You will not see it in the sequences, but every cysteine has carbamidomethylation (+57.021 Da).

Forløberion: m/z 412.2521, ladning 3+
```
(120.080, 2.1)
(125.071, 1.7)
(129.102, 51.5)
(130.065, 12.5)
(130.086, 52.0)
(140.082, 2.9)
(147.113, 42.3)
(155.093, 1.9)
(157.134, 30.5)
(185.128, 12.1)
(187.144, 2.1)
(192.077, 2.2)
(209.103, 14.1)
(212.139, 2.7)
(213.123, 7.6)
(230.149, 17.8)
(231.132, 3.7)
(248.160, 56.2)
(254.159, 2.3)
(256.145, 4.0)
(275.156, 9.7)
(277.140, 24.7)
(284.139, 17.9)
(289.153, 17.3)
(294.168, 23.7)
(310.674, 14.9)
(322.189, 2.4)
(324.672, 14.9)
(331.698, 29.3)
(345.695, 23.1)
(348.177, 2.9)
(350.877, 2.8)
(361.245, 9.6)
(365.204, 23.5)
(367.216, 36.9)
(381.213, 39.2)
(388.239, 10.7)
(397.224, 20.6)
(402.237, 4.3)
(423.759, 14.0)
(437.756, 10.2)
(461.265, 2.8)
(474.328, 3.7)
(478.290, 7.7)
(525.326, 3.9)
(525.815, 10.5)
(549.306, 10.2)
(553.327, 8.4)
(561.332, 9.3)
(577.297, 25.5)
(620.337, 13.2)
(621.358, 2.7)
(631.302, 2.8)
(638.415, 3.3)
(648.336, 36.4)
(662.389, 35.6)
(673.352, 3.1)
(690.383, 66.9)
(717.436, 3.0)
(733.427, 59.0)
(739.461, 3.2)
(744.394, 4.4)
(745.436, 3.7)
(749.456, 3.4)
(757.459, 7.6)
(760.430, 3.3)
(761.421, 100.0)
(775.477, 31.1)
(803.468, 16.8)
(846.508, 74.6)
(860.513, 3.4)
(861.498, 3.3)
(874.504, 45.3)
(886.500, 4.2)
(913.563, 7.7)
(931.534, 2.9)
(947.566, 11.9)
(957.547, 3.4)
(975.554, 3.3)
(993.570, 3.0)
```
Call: LAHRPWLITK (confidence 99%)
Chemical formula: C59H95N17O12
Calculated mass: 1233.7346 Da
Precursor mass error: -0.1 ppm
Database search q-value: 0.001
Measured neutral mass: 1233.734 Da
Cleavage: one end was not made by the enzyme
Residues the ladder does not order: P5-W6
Fragment matches: 129.102: y1-H2O; 130.086: y1-NH3; 147.113: y1; 157.134: a2; 185.128: b2; 230.149: y2-H2O; 231.132: y2-NH3; 248.160: y2; 322.189: b3; 350.877: y8^3; 361.245: y3; 365.204: int. AHR; 381.213: b6^2; 397.224: int. PWL; 437.756: b7^2; 461.265: b4-NH3; 474.328: y4; 478.290: b4; 525.815: y8^2; 553.327: int. RPWL; 561.332: y9^2; 577.297: int. HRPW; 733.427: a6; 744.394: b6-NH3; 757.459: y6; 761.421: b6; 846.508: a7; 874.504: b7; 913.563: y7

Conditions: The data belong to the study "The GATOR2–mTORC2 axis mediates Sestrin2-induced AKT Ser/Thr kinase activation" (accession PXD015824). The sample comes from Homo sapiens. The sample was digested using trypsin. These are HCD spectra acquired on Orbitrap Fusion.